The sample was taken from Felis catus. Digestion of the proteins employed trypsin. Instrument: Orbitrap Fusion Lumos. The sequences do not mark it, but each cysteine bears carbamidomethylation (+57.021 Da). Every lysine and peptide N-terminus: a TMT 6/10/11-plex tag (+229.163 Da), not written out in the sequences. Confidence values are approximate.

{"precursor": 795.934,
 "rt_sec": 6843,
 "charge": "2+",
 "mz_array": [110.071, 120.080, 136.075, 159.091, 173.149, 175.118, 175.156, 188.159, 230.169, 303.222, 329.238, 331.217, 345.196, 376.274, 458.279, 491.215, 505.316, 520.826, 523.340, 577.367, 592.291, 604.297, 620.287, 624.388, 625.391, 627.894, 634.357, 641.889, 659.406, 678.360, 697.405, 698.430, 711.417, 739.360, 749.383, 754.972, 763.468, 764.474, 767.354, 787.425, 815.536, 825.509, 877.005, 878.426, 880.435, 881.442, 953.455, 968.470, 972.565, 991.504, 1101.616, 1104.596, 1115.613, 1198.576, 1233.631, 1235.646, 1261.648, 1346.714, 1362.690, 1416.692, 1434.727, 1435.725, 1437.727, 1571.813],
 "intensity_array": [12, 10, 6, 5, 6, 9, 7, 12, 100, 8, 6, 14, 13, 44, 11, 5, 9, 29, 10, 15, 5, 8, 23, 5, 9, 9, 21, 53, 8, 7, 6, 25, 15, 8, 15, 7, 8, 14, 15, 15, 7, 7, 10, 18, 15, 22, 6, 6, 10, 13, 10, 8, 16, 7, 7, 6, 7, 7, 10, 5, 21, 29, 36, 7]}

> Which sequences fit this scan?
TCEFLSTFK - 99%

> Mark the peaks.
120.080 F immonium, 230.169 tag ion, 303.222 a1, 331.217 b1, 376.274 y1, 523.340 y2, 592.291 a3, 620.287 b3, 624.388 y3, 711.417 y4, 739.360 a4, 767.354 b4, 880.435 b5

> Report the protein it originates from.
Serpin domain-containing protein (SERPINB9, A0ABI7XTT4), residues 169 to 177.

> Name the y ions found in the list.
y1, y2, y3 and y4.